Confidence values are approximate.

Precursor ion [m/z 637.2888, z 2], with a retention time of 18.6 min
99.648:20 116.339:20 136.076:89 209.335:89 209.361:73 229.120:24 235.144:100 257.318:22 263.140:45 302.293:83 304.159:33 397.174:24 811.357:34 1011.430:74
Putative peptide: YVAEYATGDER, probability 90%
Formula: C55H80N14O21
Theoretical neutral mass: 1272.5622 Da
Error: +0.6 ppm
Explained intensity: 55%
Backbone bonds with an ion: 3 of 10
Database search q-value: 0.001
Stretches of unproven order: Y1-V2, A3-E4, Y5-D9, E10-R11
Annotation:
- immonium Y, 136.076
- a2, 235.144
- b2, 263.140
- y2, 304.159
- y7-18(2+), 397.174
- y7, 811.357
- y9, 1011.430

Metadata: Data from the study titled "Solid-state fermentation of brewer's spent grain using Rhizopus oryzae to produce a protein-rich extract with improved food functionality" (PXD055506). Species in the dataset: Hordeum vulgare and Rhizopus arrhizus. Conditions of this sample: treatment: solid-state fermentation with Rhizopus oryzae; material: brewer's spent grain. Enzyme: trypsin. Fragmentation was carried out by HCD, with Q Exactive HF as the instrument.